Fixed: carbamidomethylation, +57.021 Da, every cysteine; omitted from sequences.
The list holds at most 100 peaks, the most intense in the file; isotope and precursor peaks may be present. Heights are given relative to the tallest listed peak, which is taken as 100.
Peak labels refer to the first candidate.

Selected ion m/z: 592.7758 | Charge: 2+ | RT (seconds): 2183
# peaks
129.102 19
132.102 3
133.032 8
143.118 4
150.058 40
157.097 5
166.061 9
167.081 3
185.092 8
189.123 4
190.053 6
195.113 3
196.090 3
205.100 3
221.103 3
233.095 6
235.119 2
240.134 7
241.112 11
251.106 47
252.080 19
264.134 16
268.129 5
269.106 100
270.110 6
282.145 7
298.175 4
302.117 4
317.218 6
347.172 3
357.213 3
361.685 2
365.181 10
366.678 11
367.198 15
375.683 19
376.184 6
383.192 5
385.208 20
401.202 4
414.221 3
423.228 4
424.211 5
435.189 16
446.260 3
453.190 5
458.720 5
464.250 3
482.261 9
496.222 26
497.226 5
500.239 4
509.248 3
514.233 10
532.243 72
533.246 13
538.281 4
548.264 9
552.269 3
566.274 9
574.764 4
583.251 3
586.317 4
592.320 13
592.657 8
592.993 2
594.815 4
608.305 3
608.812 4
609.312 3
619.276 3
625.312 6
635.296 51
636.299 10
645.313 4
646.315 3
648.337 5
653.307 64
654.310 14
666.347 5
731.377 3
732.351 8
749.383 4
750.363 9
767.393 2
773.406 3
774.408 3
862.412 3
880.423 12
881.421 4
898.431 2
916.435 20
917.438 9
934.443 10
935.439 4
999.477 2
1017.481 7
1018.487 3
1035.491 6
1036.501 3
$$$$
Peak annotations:
* 150.058 = y1
* 157.097 = internal-PS-28
* 167.081 = internal-PS-18
* 185.092 = internal-PS
* 195.113 = internal-PP
* 233.095 = y2-18
* 235.119 = internal-HP
* 241.112 = a2
* 251.106 = y2
* 264.134 = internal-SPP-18
* 269.106 = b2
* 270.110 = b2 iso1
* 282.145 = internal-SPP
* 298.175 = internal-PSL
* 366.678 = b7-18^2
* 375.683 = b7^2
* 376.184 = b7^2 iso1
* 383.192 = internal-PPST
* 385.208 = internal-PSLS
* 424.211 = b8^2
* 435.189 = y4
* 453.190 = b4
* 458.720 = b9-18^2
* 482.261 = internal-PSLSP
* 509.248 = b10-18^2
* 514.233 = y5-18
* 532.243 = y5
* 533.246 = y5 iso1
* 538.281 = a5
* 548.264 = b5-18
* 566.274 = b5
* 619.276 = y6
* 625.312 = a6
* 635.296 = b6-18
* 636.299 = b6-18 iso1
* 653.307 = b6
* 654.310 = b6 iso1
* 732.351 = y7
* 750.363 = b7
* 898.431 = y9-18
* 916.435 = y9
* 917.438 = y9 iso1
* 934.443 = b9
* 935.439 = b9 iso1
* 1017.481 = b10-18
* 1018.487 = b10-18 iso1
* 1035.491 = b10
* 1036.501 = b10 iso1
First choice: MHPSLSPPSTM
Confidence in the match: 0.99
Mods: none; Chemical formula: C50H81N13O16S2; Monoisotopic mass: 1183.5366 Da; Cleavages seen: 8 of 10; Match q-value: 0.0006; Protein: Protein PRRC2B (PRRC2B, Q5JSZ5); Protein's organism: Homo sapiens; Precursor neutral mass: 1183.537 Da; Termini: one end was not made by the enzyme; Residues whose order the peaks leave open: M1-H2, P3-S4

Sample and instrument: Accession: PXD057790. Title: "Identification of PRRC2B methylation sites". Species sampled: Homo sapiens. The sample: strain: HEK 293T; extract: chymotrypsin digest. Proteolytic enzyme: chymotrypsin. Fragmentation by HCD; spectra measured on Q Exactive.